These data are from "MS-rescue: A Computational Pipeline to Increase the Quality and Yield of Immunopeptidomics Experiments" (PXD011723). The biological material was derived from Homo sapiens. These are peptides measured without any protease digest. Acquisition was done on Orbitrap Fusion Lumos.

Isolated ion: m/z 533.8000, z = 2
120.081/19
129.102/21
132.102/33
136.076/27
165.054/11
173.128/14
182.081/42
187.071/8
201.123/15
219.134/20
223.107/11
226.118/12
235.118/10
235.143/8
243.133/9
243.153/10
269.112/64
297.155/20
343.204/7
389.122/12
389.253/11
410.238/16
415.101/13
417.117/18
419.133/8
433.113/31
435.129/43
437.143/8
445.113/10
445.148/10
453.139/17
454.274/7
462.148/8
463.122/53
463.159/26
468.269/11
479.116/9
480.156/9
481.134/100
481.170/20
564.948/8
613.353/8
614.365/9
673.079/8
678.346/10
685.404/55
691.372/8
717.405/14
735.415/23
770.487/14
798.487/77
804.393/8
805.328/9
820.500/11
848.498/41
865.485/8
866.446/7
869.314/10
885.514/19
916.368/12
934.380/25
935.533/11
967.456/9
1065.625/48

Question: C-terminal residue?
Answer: Tyrosine (Y).

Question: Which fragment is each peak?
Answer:
m/z 182.081: y1 +Y
m/z 269.112: y2 +S
m/z 678.346: y6
m/z 389.253: b3 +KLF
m/z 614.365: b5 +PQ
m/z 685.404: b6 +A
m/z 343.204: b6^2+
m/z 798.487: b7 +I
m/z 885.514: b8 +S
m/z 235.143: b4-NH3^2+
m/z 770.487: a7
m/z 297.155: int(PQA)
m/z 410.238: int(PQAI)
m/z 120.081: immonium F
m/z 136.076: immonium Y

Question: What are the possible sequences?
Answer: KLFPQAISY (0.99)